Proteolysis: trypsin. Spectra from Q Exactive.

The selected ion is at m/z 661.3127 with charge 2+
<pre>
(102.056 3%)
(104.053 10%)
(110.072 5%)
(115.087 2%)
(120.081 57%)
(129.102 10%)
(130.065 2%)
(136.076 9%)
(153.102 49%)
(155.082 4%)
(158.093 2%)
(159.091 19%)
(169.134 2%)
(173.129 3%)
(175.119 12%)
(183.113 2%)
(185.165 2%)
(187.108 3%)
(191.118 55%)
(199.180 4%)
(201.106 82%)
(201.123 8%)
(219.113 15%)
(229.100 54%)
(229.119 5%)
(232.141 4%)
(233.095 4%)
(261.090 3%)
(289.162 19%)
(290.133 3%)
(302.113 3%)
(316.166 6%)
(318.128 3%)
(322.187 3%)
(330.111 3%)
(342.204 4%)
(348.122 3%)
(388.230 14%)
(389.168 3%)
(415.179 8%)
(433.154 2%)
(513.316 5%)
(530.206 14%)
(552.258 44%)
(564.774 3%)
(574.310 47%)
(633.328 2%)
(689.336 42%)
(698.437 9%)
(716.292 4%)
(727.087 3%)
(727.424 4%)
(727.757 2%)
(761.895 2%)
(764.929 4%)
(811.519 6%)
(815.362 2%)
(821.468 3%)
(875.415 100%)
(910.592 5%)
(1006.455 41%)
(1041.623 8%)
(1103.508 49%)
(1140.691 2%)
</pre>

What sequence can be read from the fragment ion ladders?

Converting the precursor at m/z 661.3127 (2+) to neutral mass gives 1320.611 Da.

Beginning at water plus a proton (19.018), read the y ions from the C-terminus:
y1 175.119: +156.101 = R
y2 232.141: +57.022 = G
y3 289.162: +57.021 = G
y4 388.230: +99.068 = V
y5 574.310: +186.080 = W
y6 689.336: +115.026 = D
y7 875.415: +186.079 = W
y8 1006.455: +131.040 = M
y9 1103.508: +97.053 = P
From: last y ion; to: whole peptide (MH+); difference: 218.11 = maybe A + F; order not shown

The b series goes from the N-terminus, and its starting value is a proton (1.007):
b2 219.113: +218.106 = maybe A + F; order not shown
b3 316.166: +97.053 = P

That gives <218.106>PMWDWVGGR; these steps do not settle the rest.

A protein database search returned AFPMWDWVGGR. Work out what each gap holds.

Gap 218.106 -> AF (218.106)
Calculated mass 1320.607 Da; observed 1320.611 Da.

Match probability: 0.99
Assigned peaks: immonium M (104.05) | immonium F (120.08) | y1-NH3 (158.09) | immonium W (159.09) | y1 (175.12) | a2 (191.12) | internal-PM-CO (201.11) | b2 (219.11) | internal-PM (229.10) | y2 (232.14) | y3 (289.16) | internal-MW-CO (290.13) | internal-WD (302.11) | b3 (316.17) | internal-MW (318.13) | y4 (388.23) | internal-PMW (415.18) | internal-MWD (433.15) | internal-PMWD (530.21) | y9++ (552.26) | y5 (574.31) | y6 (689.34) | y7 (875.42) | y8 (1006.46) | y9 (1103.51)
Likely also present: LDIISSDVVMVLGKPQIR, 3+, precursor 661.72. Ions: b2 (229.12) | b3 (342.20) | y4 (513.32) | y7 (811.52) | y9 (1041.62) | y10 (1140.69)